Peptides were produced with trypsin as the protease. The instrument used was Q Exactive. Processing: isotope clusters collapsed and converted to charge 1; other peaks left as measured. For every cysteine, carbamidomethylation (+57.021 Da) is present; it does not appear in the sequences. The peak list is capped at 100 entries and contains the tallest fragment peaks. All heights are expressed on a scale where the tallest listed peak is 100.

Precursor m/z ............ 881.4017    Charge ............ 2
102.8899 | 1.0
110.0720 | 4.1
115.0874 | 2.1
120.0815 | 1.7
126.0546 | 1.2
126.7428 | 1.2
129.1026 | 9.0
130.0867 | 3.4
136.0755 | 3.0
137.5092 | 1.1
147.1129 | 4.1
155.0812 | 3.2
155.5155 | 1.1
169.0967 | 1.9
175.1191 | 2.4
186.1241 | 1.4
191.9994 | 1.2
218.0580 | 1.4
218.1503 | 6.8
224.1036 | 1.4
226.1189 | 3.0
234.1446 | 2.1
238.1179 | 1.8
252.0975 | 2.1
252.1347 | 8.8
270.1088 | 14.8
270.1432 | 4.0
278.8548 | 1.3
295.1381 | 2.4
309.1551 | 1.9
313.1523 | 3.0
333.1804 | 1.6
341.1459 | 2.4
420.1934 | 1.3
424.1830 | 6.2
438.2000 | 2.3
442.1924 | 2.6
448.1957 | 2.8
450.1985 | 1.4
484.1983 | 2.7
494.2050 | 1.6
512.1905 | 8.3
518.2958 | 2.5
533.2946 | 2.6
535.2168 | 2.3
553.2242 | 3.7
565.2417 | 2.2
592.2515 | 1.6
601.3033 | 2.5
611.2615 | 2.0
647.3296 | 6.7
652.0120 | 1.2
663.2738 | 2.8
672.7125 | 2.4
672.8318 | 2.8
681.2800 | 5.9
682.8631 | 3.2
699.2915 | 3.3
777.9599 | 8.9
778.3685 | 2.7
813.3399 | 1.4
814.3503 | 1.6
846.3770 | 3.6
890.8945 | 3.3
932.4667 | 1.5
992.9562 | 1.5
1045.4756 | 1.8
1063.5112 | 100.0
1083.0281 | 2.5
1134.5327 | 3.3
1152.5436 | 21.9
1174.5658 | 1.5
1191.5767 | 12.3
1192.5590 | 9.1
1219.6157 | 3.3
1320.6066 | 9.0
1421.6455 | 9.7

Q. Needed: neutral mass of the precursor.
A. Multiplying (m/z − 1.00728) by 2 gives a neutral mass of 1760.789 Da.

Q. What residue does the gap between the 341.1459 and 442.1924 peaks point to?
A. A gap of 101.0465 fits threonine (T), residue mass 101.0477.

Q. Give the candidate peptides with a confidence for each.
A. DGPATEGAPSTMNTVDAK
Certainty: 0.99

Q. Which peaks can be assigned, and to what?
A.
129.10: y1-H2O
130.09: y1-NH3
147.11: y1
155.08: internal GP
169.10: internal PA
218.15: y2
226.12: internal GPA
252.10: b3-H2O
252.13: internal PAT-H2O
270.11: b3
270.14: internal PAT
313.15: a4
333.18: y3
341.15: b4
424.18: b5-H2O
442.19: b5
533.29: y5
553.22: b6-H2O
647.33: y6
681.28: b8-H2O
699.29: b8
778.37: y7
1063.51: y10
1134.53: y11
1191.58: y12
1320.61: y13
1421.65: y14

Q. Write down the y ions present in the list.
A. y1, y2, y3, y5, y6, y7, y10, y11, y12, y13 and y14.

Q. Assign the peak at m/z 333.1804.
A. m/z 333.1804 corresponds to y3, i.e. the last 3 residues (DAK), charge 1+.

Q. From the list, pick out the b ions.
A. b3, b4, b5 and b8.